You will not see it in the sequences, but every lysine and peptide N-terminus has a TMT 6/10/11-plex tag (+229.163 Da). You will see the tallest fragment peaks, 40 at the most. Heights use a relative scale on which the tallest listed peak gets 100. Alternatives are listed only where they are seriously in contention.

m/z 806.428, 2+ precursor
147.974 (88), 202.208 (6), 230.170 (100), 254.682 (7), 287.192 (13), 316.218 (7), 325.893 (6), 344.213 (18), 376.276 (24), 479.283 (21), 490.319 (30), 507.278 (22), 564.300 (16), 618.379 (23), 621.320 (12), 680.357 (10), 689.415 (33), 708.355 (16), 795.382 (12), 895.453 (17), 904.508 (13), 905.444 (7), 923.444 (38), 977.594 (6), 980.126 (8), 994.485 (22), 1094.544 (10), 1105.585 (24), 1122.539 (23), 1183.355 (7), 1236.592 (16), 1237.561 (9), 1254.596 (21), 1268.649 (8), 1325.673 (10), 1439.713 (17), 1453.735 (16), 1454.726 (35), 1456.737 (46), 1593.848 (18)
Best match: GGYGGSSQAQNK (99%)
Modified residues: only the fixed ones
Formula: C62[13C]8H112N18[15N]2O23
Monoisotopic mass: 1610.8418 Da
Matched intensity: 64%
Bond coverage: 11 of 11
Residues whose order the peaks leave open: none
Marked peaks: y1+ at 376.276, y2+ at 490.319, y3+ at 618.379, y4+ at 689.415, y6+ at 904.508, y9+ at 1105.585, y10+ at 1268.649, y11+ at 1325.673, b1+ at 287.192, b2+ at 344.213, b3+ at 507.278, b4+ at 564.300, b5+ at 621.320, b6+ at 708.355, b7+ at 795.382, b8+ at 923.444, b9+ at 994.485, b10+ at 1122.539, b11+ at 1236.592, a2+ at 316.218, a3+ at 479.283, a6+ at 680.357, a8+ at 895.453, a10+ at 1094.544, intact tag at 230.170

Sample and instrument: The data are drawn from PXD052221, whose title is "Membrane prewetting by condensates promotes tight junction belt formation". Taxon: Canis lupus familiaris. The peptides come from proteins digested with trypsin. What were the spectra measured on? Orbitrap Fusion Lumos.